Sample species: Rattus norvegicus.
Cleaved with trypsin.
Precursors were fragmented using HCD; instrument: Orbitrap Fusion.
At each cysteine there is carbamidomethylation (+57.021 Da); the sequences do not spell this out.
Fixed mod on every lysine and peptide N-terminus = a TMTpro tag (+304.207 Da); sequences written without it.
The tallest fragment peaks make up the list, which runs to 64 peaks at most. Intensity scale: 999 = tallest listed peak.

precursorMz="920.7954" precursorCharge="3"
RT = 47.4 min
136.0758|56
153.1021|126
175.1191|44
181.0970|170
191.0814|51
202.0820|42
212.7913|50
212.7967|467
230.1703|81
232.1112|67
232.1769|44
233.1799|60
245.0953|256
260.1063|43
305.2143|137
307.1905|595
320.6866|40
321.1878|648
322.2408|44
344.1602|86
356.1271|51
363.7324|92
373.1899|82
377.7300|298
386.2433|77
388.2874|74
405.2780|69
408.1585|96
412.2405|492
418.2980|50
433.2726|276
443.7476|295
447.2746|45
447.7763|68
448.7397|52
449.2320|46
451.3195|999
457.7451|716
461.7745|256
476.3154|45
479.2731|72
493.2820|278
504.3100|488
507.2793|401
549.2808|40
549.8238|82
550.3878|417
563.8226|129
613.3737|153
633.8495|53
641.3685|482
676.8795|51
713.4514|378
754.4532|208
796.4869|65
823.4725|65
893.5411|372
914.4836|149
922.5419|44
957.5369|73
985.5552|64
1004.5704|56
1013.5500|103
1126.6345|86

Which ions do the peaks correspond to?
451.3195 y1, 550.3878 y2, 713.4514 y3, 957.5369 y5, 479.2731 y5^2, 433.2726 b1, 504.3100 b2, 641.3685 b3, 321.1878 b3^2, 754.4532 b4, 377.7300 b4^2, 914.4836 b5, 457.7451 b5^2, 1013.5500 b6, 507.2793 b6^2, 1126.6345 b7, 563.8226 b7^2, 796.4869 y4-CH4SO, 893.5411 y5-CH4SO, 447.2746 y5-CH4SO^2, 448.7397 b5-H2O^2, 449.2320 b5-NH3^2, 633.8495 b9-H2O^2, 405.2780 a1, 476.3154 a2, 613.3737 a3, 985.5552 a6, 232.1112 internal CV-CO, 245.0953 internal PM(+15.99), 260.1063 internal CV, 373.1899 internal LCV, 408.1585 internal PM(+15.99)Y, 136.0758 imm(Y), 305.2143 tag ion

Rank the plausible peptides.
- QAHLCVLASDCDEPM(+15.99)YVK	98%

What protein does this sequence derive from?
40S ribosomal protein S12 (Rps12l11, A0ABK0M3X9), residues 35 to 52.